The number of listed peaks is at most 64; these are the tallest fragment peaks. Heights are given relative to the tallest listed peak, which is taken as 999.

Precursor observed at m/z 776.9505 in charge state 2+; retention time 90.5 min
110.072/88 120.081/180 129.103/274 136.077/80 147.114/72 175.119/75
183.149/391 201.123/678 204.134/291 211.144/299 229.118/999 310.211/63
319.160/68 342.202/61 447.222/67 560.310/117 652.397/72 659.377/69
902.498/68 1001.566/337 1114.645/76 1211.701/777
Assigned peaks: 147.114: y1 +K, 204.134: y2 +G, 319.160: y3 +D, 447.222: y4 +Q, 560.310: y5 +I, 659.377: y6 +V, 902.498: y8 +DK, 1001.566: y9 +V, 1114.645: y10 +I, 1211.701: y11 +P, 229.118: b2 +DL, 342.202: b3 +L, 129.103: y1-H2O, 201.123: a2, 183.149: internal LP-CO, 211.144: internal LP, 310.211: internal PIV
Proposed peptides:
- DLLPIVDKVIQDGK (99%)
Modifications: none; Theoretical neutral mass: 1551.8872 Da; Precursor error: -0.5 ppm; Intensity explained: 90%; Bonds covered: 11 of 13; Neutral mass: 1551.886 Da

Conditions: The sample was prepared from Microbacterium sp. Digestion protease: trypsin. The instrument in this experiment was Q Exactive HF.